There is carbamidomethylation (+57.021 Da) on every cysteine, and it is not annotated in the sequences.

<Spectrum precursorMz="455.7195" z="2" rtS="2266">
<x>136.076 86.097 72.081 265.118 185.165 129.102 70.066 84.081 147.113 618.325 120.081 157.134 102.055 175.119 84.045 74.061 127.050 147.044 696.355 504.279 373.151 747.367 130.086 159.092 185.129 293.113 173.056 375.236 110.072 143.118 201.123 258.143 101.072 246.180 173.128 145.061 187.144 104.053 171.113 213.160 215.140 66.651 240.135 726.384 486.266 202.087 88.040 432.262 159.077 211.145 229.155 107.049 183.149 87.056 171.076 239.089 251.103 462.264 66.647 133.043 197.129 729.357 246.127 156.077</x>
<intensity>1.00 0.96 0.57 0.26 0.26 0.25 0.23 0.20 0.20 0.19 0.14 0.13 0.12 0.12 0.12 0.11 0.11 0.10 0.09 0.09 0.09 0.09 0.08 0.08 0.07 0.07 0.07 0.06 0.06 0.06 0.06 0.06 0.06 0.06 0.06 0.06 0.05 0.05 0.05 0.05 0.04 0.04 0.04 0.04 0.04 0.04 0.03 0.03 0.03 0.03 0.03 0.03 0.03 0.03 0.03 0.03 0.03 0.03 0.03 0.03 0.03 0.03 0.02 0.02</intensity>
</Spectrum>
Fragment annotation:
y(1) +K	147.113
y(2) +V	246.180
y(3) +W	432.262
y(5) +GE	618.325
y(6) +E	747.367
b(2) +YE	293.113
y(1)-H2O	129.102
y(1)-NH3	130.086
y(2)-NH3	229.155
y(6)-H2O	729.357
a(2)	265.118
internal-GEW	373.151
V immonium	72.081
E-H2O immonium	84.045
K-NH3 immonium	84.081
E immonium	102.055
Y immonium	136.076
W immonium	159.092
ID: YEGEWVK
Estimated probability: 95%
Runners-up: -
Formula: C43H59N9O13
Calculated monoisotopic mass: 909.4232 Da
Precursor error: +1.3 ppm
Bond coverage: 5 of 6
Protein: Phosphatidylinositol-4-phosphate 5-kinase (GL50803_0014628, A8B5S2)
Organism: Giardia intestinalis
Measured neutral mass: 909.424 Da

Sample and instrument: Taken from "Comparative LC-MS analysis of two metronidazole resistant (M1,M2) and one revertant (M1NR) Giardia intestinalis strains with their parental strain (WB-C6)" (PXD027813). This sample is of Giardia lamblia ATCC 50803 origin. Trophozoites grown to 80% confluence in TYI-S-33, PBS-washed pellets lysed in octyl glucopyranoside/6 M urea, reduced, alkylated, on-filter trypsin digest; label-free 150 min C18 reversed-phase gradient on Q Exactive Plus Orbitrap. Recorded for this sample: material: trophozoite cells; medium: TYI-S-33; strain: WB-C6; genotype: parental, metronidazole sensitive. The digest was prepared with trypsin. Instrument: Q Exactive Plus (fragmentation by HCD).